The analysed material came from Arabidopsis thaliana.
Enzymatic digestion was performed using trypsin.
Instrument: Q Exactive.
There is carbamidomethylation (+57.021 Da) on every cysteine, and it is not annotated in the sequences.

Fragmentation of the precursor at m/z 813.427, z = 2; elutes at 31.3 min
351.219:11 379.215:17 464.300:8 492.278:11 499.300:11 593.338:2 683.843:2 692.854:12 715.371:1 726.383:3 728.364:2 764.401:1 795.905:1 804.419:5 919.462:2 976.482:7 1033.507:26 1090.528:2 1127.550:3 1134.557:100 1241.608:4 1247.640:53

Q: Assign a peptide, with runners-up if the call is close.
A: GLAHITGGGFTDNIPR
Est. probability: 0.99

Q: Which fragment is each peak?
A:
- 1134.56: y11
- 1247.64: y12
- 1033.51: y10
- 379.22: b4
- 692.85: y13^2
- 499.30: y4
- 976.48: y9
- 804.42: precursor-18^2
- 1241.61: b13
- 1127.55: b12
- 728.36: y14^2
- 593.34: b6
- 683.84: y13-18^2
- 919.46: y8
- 715.37: y6
- 764.40: b9

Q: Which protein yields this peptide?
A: Phosphoribosylformylglycinamidine cyclo-ligase, chloroplastic (PUR5, Q05728), residues 291 to 306 (other genes whose proteins hold it: 4).

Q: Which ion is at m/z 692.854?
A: The ion y13^2 accounts for m/z 692.854: the last 13 residues (HITGGGFTDNIPR), charge 2+.

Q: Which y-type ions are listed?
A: y4, y6, y8, y9, y10, y11, y12, y13 and y14.

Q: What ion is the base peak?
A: Identity of m/z 1134.557: y11 - the last 11 residues (TGGGFTDNIPR), charge 1+.